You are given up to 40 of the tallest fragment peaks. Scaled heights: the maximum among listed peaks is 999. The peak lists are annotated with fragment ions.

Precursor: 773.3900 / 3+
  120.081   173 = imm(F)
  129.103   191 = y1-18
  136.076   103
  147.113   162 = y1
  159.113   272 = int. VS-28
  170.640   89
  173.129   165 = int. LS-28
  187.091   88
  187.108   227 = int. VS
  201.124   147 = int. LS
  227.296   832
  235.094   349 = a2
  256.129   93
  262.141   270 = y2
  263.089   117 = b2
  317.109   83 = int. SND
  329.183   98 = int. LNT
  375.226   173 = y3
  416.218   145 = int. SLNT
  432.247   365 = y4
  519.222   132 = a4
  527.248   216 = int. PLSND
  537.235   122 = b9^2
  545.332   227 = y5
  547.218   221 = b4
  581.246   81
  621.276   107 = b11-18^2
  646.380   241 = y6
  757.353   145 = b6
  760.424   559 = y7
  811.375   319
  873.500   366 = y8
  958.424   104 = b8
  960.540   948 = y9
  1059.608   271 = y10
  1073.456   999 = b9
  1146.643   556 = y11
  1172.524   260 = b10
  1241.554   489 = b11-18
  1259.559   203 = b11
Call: C[Methylthio]IFHPLSNDVSVSLNTLGLDK
How sure: 0.99
Lower-ranked matches: none close
PTMs: methylthio (MMTS) blocking on C1
Molecular formula: C101H164N26O32S2
Theoretical neutral mass: 2317.1446 Da
Precursor mass error: +1.5 ppm
Matched intensity: 85%
Cleavages seen: 16 of 20
Order taken from the database: C1-I2, F3-H4, P5-L6, S7-N8

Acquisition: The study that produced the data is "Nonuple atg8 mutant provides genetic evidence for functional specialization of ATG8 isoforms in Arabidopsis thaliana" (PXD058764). The material is from Arabidopsis thaliana. Conditions of this sample: strain: Col-0; material: seedlings, 7-day-old; extract: streptavidin pull-down of biotinylated proteins, on-bead trypsin digest. Protease: trypsin. Measured on Orbitrap Exploris 480 (HCD).